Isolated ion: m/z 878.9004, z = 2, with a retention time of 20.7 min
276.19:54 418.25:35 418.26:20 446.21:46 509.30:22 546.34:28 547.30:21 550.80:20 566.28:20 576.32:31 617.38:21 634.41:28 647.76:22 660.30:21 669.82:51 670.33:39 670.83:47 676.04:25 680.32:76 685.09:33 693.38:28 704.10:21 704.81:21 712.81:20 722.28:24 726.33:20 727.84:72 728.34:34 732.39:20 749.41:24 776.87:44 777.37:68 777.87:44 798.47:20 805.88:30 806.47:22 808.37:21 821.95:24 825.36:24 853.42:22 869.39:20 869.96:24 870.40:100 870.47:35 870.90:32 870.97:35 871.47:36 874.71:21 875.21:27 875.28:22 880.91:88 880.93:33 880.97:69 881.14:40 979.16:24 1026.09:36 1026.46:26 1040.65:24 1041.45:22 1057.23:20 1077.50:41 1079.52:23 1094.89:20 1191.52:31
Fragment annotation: 418.25 -> y(4), 546.34 -> y(5) +K, 617.38 -> y(6) +A, 732.39 -> y(7) +D, 1077.50 -> y(10) +SEE, 1191.52 -> y(11) +N, 669.82 -> y(12)++ +F, 776.87 -> y(14)++ +VD, 566.28 -> b(5), 680.32 -> b(6) +N, 749.41 -> b(7)-H2O, 276.19 -> y(2) or a(3), 869.96 -> parent-H2O++
Top candidate: GFVDFNSEEDAKAAKE
Confidence in the match: confident, 99%
Mods: none; Chemical formula: C76H113N19O29; Theoretical neutral mass: 1755.7952 Da; Explained intensity: 22%; Backbone bonds with an ion: 8 of 15; Protein match: Nucleolin (NCL, P19338); Protein positions: 613-628; Organism: Homo sapiens; Order taken from the database: G1-F2, V3-D4, S7-E9, A13-E16

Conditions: The origin of the sample is Homo sapiens. Proteogenomic atlas of the healthy human neural retina, combining long-read RNA sequencing, whole-genome sequencing and shotgun proteomics to find novel transcript and protein isoforms. Neural retina from three donors without visual impairment was digested with several proteases to maximise coverage and searched against a custom database of predicted novel open reading frames. The sample: material: neural retina; clinical group: healthy (no visual impairment). The protease here was chymotrypsin. The mass spectrometer was timsTOF Pro 2. Fragment masses are of low resolution, good to about 0.5 m/z.